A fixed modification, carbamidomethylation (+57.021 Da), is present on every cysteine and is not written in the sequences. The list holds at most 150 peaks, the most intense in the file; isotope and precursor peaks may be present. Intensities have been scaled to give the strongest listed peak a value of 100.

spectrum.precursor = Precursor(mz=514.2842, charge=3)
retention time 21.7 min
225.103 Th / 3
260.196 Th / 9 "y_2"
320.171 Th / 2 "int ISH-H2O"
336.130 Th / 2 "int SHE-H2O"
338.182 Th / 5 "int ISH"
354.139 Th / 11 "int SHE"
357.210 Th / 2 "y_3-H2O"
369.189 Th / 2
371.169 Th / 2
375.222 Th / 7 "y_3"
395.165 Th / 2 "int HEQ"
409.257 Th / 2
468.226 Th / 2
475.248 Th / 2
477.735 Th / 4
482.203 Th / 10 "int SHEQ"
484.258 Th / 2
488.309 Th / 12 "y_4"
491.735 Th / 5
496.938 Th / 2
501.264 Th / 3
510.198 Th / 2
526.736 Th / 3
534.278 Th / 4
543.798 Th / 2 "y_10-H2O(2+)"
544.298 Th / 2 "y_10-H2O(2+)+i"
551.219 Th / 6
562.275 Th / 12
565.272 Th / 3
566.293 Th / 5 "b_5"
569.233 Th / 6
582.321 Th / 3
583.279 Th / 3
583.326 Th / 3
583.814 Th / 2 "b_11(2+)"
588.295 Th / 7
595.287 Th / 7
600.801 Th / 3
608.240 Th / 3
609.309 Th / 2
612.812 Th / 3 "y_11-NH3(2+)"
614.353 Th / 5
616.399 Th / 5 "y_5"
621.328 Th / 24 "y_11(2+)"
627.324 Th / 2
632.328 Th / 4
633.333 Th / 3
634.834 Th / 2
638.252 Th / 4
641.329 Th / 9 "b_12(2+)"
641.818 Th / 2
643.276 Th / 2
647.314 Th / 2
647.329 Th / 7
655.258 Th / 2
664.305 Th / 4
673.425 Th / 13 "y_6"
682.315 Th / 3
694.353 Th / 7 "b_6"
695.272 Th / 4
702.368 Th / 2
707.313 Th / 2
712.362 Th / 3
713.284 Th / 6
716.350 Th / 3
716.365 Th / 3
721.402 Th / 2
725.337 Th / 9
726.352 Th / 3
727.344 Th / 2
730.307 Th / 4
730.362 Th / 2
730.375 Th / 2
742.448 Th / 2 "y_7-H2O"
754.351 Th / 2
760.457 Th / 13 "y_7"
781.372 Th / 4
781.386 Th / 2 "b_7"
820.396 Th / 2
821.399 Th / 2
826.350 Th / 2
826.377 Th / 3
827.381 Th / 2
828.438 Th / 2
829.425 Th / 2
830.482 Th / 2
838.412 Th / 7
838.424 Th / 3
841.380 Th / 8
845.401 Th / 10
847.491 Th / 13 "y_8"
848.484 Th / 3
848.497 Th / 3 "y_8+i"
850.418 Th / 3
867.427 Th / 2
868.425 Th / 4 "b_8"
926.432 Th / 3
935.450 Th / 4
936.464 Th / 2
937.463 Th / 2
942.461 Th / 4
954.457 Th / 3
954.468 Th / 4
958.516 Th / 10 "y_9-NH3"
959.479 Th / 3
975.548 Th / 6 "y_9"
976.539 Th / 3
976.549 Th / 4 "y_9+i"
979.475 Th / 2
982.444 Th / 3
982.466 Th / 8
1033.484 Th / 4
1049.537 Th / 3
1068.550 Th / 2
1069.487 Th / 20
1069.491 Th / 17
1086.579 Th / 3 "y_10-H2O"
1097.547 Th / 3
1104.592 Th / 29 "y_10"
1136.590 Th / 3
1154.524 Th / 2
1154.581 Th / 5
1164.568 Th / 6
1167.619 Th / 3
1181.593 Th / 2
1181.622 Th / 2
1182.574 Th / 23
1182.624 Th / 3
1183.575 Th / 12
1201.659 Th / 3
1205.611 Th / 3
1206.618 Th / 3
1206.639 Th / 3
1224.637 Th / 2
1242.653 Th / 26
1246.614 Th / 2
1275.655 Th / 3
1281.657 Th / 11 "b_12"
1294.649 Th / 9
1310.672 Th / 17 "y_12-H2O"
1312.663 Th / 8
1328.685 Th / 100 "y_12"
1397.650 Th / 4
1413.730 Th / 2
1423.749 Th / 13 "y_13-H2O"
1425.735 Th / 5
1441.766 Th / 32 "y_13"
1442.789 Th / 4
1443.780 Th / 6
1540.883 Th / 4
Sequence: VISHEQSSGKLDLK
ID confidence: confident
Competing matches: nothing close
Modified residues: none; Molecular formula: C66H113N19O23; Intensity explained: 45%; Backbone bonds with an ion: 12 of 13; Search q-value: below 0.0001; Precursor neutral mass: 1539.831 Da

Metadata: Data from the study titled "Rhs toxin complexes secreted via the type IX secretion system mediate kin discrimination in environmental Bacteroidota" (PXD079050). Sample source (organism): Chryseobacterium nematophagum. The sample: material: culture supernatant (secreted proteins); time: overnight culture; extract: TCA precipitation. The sample was digested using trypsin. The peptides were measured on timsTOF HT.